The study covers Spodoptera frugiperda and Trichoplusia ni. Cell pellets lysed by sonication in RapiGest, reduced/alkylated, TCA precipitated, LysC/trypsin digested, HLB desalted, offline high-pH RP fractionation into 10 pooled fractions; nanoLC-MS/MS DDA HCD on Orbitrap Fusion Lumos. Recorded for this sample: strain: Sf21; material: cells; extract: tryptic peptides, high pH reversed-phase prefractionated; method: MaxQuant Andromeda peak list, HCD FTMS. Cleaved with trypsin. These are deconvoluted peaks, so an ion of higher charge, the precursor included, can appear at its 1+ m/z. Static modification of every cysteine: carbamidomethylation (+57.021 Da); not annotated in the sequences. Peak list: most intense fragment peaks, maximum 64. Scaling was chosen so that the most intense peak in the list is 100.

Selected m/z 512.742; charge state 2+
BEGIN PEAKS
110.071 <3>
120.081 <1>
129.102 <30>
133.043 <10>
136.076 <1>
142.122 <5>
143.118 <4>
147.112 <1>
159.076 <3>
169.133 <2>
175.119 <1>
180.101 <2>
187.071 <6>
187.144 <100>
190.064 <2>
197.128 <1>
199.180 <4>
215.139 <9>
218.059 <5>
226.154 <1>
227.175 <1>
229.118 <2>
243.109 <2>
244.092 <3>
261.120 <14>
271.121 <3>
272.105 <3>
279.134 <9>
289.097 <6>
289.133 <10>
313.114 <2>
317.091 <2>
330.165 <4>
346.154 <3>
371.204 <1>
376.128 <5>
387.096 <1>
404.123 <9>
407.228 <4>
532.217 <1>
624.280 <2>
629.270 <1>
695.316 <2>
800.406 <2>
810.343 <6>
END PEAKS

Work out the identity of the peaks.
279.134 y2 +PY | 407.228 y3 +K | 624.280 y5 +GC | 695.316 y6 +A | 810.343 y7 +D | 215.139 b2 +TI | 330.165 b3 +D | 197.128 b2-H2O | 187.144 a2 | 159.076 internal DA-CO | 187.071 internal DA | 190.064 internal GC-CO | 218.059 internal GC | 226.154 internal KP | 229.118 internal ID | 244.092 internal DAG | 289.097 internal AGC | 289.133 internal CK | 346.154 internal GCK | 404.123 internal DAGC | 133.043 immonium C(cam) | 136.076 immonium Y

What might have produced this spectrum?
TIDAGCKPY
Confidence: 99%

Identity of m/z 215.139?
You are looking at b2 at m/z 215.139, which corresponds to the first 2 residues (TI), charge 1+.

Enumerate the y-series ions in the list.
y2, y3, y5, y6 and y7.

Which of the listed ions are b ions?
b2 and b3.

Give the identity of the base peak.
m/z 187.144 corresponds to a2, i.e. the first 2 residues (TI), charge 1+, minus CO.